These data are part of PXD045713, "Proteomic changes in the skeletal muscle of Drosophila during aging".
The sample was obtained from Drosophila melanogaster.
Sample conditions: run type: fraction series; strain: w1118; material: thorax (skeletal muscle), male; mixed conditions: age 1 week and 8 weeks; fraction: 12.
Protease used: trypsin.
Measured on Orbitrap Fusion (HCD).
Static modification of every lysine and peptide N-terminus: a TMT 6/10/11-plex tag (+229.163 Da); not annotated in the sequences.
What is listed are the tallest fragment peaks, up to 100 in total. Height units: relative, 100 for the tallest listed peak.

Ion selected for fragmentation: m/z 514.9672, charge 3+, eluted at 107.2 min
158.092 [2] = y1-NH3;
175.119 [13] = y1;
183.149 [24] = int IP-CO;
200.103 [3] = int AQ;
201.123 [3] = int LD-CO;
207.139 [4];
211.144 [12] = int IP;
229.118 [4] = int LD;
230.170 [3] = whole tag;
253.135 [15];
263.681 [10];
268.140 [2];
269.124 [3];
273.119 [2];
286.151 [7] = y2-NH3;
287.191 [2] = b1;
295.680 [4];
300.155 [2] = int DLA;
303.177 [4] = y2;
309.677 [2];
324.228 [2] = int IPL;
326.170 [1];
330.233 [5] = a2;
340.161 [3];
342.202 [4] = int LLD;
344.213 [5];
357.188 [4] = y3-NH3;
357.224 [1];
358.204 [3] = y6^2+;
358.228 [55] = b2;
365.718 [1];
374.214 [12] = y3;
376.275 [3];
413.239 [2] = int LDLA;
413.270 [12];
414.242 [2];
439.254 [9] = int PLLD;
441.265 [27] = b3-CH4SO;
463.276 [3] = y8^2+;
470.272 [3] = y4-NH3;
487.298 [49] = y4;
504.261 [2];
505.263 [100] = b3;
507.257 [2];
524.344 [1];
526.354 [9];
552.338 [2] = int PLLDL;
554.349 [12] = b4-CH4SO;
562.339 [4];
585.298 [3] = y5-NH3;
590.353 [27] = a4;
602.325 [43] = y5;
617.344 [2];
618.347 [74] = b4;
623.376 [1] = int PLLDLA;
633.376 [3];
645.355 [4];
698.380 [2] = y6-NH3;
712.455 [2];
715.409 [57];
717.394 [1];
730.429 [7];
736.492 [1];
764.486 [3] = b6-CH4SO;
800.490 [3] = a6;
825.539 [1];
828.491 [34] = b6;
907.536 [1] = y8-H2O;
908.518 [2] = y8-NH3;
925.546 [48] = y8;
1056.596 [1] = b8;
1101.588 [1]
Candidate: GAM[Oxidation]IPLLDLAQR
How sure: very high, 99%
Mods: oxidation on M3 | Elemental formula: C65[13C]4H120N17[15N]O19S | Calculated monoisotopic mass: 1541.8802 Da | Matched intensity: 78% | Backbone bonds with an ion: 10 of 11 | Protein: GH08937p (ND-24, Q7JYN2) | Location: 97-108 | Organism: Drosophila melanogaster